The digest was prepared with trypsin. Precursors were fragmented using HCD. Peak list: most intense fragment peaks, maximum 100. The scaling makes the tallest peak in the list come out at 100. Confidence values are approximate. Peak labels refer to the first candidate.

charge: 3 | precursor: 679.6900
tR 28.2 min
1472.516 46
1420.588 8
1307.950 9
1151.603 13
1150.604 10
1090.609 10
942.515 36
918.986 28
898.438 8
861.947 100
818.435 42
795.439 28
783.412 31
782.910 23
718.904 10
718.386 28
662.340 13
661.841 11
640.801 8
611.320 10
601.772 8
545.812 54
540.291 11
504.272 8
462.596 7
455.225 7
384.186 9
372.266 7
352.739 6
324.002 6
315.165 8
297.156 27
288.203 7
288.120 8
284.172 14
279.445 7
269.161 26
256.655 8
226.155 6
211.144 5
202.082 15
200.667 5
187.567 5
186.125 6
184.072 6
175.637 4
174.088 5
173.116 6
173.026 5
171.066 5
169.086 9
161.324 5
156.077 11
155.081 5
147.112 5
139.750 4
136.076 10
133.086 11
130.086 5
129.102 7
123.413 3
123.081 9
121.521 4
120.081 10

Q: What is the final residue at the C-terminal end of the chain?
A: Lysine, written K.

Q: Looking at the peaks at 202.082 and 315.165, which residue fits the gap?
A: Difference 113.083, in line with leucine or isoleucine (L/I) (residue mass 113.084).

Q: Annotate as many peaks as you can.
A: 120.081: immonium F, 129.102: y1-H2O, 130.086: y1-NH3, 147.112: y1, 174.088: a2, 184.072: b2-H2O, 202.082: b2, 284.172: y2, 288.120: SAE internal, 297.156: b3-H2O, 315.165: b3, 384.186: b4-H2O, 455.225: b5-H2O, 540.291: y11^2+, 611.320: y13^2+, 661.841: y14^2+, 662.340: y14^2+ 13C, 718.386: y15^2+, 782.910: y16^2+, 783.412: y16^2+ 13C, 795.439: y9, 818.435: y17^2+, 861.947: y18^2+, 942.515: y10, 1150.604: y12, 1151.603: y12 13C

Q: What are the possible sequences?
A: (+43.01)-GTLSAELTAAHFGGGGGLLHK
Certainty: near certain

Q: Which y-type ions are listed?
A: y1, y2, y9, y10, y11, y12, y13, y14, y15, y16, y17 and y18.

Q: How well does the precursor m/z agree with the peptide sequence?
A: We calculate m/z 679.6886, so the error is +2.1 ppm.

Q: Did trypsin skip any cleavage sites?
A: It has none.